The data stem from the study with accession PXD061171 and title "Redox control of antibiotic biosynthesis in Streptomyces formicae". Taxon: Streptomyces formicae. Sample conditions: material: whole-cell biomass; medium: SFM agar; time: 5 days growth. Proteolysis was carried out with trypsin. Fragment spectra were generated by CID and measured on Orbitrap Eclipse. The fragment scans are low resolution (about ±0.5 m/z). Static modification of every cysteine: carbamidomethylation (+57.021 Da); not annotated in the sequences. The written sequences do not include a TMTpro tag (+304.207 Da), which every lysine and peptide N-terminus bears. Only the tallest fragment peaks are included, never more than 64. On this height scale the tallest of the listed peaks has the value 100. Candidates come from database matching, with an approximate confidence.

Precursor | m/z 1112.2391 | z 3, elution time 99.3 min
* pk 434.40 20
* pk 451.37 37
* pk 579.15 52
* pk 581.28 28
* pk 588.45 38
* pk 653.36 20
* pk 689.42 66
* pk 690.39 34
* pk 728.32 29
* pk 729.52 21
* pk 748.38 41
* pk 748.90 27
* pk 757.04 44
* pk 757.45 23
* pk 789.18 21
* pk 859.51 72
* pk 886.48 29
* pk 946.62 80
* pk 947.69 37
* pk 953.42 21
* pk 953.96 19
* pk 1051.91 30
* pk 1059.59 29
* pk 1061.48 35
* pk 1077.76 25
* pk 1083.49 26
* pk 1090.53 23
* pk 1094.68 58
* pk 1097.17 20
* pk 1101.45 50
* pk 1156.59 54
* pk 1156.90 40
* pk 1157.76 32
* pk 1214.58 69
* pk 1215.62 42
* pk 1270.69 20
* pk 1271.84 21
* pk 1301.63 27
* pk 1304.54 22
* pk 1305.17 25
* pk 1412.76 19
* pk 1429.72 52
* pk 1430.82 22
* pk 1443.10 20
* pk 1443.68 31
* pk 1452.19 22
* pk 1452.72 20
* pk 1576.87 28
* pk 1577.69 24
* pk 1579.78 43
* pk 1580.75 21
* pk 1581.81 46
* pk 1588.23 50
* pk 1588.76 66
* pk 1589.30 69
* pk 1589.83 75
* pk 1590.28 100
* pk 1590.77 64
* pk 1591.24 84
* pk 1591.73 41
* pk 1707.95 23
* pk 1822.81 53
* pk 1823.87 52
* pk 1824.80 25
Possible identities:
#1 EFFGTSQLSQFMDQNNPLSGLTHK - 99%
Modified residues: only the fixed ones
Mass error: +0.2 ppm
Bond coverage: 18 of 23
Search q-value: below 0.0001
From protein: DNA-directed RNA polymerase subunit beta (rpoB, A0A291QE99)
Position in protein: 415-438
Protein's organism: Streptomyces formicae
Precursor neutral mass: 3333.695 Da
Residues whose order the peaks leave open: E1-F2, G4-T5, S6-Q7, Q14-N15, G20-L21
Ions assigned: {"946.62": "y6", "859.51": "y5", "1214.58": "b8", "689.42": "y3", "1156.59": "y8", "1822.81": "b13", "1429.72": "b10", "1823.87": "b13 isotope", "1101.45": "b7", "757.04": "y11++", "1215.62": "b8 isotope", "588.45": "y2", "451.37": "y1", "947.69": "y6 isotope", "1061.48": "y16++", "690.39": "y3 isotope", "1059.59": "y7", "728.32": "b3", "886.48": "b5", "581.28": "b2", "1576.87": "b11", "1301.63": "b9", "1083.49": "b7-H2O", "1577.69": "b11 isotope", "1707.95": "b12", "1430.82": "b10 isotope", "1304.54": "y21++", "953.42": "y14++", "1270.69": "y9", "1412.76": "b10-NH3"}